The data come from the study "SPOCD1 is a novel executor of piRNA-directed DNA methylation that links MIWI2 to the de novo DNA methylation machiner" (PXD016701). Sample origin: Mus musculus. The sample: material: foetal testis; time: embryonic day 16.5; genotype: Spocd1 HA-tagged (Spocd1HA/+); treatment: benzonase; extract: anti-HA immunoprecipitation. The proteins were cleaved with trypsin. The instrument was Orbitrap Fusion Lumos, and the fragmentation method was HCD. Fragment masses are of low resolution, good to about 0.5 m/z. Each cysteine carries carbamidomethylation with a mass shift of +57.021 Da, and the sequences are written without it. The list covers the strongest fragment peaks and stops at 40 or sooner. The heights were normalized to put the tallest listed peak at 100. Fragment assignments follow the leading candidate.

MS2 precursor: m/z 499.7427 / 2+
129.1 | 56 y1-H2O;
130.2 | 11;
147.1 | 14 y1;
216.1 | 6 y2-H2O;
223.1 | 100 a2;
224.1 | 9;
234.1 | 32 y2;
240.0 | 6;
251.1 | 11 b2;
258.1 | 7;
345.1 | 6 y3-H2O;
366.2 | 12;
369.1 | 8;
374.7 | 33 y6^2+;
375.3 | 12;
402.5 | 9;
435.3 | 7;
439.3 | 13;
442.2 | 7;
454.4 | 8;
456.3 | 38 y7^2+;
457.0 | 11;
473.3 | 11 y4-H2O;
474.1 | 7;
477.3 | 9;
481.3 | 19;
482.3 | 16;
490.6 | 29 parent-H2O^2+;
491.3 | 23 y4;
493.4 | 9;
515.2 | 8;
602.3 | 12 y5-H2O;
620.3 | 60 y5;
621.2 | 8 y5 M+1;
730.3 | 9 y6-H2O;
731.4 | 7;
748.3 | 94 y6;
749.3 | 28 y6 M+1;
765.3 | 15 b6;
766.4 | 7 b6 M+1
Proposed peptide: SYKEQESK (prob. 0.99)
Molecular formula: C42H67N11O17; Share of listed intensity explained: 75%; Cleavages seen: 6 of 7; Source protein: DNA-directed RNA polymerase II subunit RPB2 (Polr2b, Q8CFI7); Position in protein: 813-820; Measured neutral mass: 997.471 Da; Residues the ladder does not order: Q5-E6